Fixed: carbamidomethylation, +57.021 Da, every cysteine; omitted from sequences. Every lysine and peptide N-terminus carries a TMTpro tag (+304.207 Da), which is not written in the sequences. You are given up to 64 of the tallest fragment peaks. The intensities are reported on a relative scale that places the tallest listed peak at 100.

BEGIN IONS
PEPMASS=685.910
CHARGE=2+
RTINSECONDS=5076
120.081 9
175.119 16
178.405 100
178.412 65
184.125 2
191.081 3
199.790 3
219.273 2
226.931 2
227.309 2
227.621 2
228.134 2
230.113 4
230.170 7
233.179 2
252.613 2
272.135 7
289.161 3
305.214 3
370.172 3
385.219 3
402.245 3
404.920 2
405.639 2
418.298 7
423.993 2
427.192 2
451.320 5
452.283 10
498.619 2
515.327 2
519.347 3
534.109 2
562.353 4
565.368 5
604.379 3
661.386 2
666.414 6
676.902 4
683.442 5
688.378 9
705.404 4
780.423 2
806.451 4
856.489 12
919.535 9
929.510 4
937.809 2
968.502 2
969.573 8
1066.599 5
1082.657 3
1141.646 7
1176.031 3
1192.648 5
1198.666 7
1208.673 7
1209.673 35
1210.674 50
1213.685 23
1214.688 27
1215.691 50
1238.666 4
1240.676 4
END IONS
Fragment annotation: 175.12 [y1], 289.16 [y2], 402.25 [y3], 515.33 [y4], 705.40 [y5], 806.45 [y6], 919.54 [y7], 452.28 [b1], 565.37 [b2], 666.41 [b3], 856.49 [b4], 969.57 [b5], 1082.66 [b6], 272.14 [y2-NH3], 385.22 [y3-NH3], 688.38 [y5-NH3], 676.90 [precursor-H2O^2], 120.08 [immonium F], 305.21 [intact tag]
Sequences that fit:
1) FLTW[Trp->Kynurenin]ILNR (confidence 90%)
PTMs: oxidation to kynurenine on W4
Formula: C59[13C]7H104N14[15N]2O15
Theoretical neutral mass: 1369.8043 Da
Matched intensity: 20%
Bond coverage: 7 of 7
From protein: Asparagine--tRNA ligase, cytoplasmic (NARS1, O43776)
Position in protein: 523-530
Organism: Homo sapiens

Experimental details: This one is from Homo sapiens. Conditions of this sample: strain: HCT116; material: cell lysate; extract: soluble fraction after 48-58 °C heat gradient; multiplexed treatments: water control, O-acetyl-ADP-ribose, ADP-ribose, nicotinamide, NAD, AMP (1 mM each). Proteins were subjected to digestion with trypsin. Spectra from Orbitrap Fusion Lumos, fragmentation method HCD.